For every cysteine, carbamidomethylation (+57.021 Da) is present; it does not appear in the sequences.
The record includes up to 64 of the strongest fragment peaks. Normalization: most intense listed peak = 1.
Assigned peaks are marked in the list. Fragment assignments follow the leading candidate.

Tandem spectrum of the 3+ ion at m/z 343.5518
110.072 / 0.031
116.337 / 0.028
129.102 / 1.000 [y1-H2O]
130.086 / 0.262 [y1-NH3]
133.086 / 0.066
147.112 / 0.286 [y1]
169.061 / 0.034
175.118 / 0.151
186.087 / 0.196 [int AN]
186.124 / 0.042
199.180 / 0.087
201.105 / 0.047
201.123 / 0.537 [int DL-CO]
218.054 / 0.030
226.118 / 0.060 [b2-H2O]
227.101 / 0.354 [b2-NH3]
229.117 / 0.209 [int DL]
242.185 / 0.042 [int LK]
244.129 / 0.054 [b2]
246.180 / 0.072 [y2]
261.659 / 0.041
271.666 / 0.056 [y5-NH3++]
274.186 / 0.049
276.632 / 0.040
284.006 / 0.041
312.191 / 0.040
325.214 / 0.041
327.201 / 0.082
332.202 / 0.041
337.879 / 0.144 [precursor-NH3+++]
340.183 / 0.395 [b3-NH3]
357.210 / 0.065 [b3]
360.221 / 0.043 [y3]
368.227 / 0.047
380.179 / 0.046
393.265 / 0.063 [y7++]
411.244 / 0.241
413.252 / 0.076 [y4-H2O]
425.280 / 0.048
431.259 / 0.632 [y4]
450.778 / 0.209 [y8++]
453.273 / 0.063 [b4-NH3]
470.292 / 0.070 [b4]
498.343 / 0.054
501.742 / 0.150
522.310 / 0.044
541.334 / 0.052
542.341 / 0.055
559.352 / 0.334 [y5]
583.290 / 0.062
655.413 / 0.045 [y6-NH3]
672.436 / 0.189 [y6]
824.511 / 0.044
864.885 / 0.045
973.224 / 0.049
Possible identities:
1. KDLLKANVK [very strong]
Mods: none | Protein match: Malate dehydrogenase, cytoplasmic (MDH1, P40925) | Location: 99-107 | Species: Homo sapiens

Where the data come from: The specimen is from Homo sapiens. Cleavage enzyme: trypsin. The fragments were produced by HCD.